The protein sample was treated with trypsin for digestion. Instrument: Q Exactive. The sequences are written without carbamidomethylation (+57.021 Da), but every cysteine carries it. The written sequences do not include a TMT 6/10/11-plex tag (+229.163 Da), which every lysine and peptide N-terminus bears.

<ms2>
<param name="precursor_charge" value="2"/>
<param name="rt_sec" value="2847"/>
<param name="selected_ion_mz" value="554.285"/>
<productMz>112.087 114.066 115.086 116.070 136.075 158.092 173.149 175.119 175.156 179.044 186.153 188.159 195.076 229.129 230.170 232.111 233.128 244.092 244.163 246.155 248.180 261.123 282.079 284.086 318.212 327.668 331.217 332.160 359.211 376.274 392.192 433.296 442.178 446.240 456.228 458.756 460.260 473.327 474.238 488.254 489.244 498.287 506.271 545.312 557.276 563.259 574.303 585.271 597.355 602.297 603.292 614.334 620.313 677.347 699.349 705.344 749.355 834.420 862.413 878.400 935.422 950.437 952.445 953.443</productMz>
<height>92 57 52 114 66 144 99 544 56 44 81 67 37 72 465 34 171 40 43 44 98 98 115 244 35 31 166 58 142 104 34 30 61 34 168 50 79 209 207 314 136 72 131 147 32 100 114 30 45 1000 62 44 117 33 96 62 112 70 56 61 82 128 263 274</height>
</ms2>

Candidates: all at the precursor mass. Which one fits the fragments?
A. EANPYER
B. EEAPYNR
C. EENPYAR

Candidate C.

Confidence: near certain, 99%
Assignments: Imm-R-17 (112.09), Imm-Y (136.08), y1-17 (158.09), y1 (175.12), y2-17 (229.13), intact tag (230.17), int PY-28 (233.13), int EN (244.09), y2 (246.16), int PY (261.12), a1 (331.22), int PYA (332.16), b1 (359.21), y3-17 (392.19), a2 (460.26), b2 (488.25), y4-17 (489.24), y4 (506.27), a3 (574.30), b3-17 (585.27), b3 (602.30), y5-17 (603.29), y5 (620.31), b4 (699.35), y6 (749.36), a5 (834.42), b5 (862.41)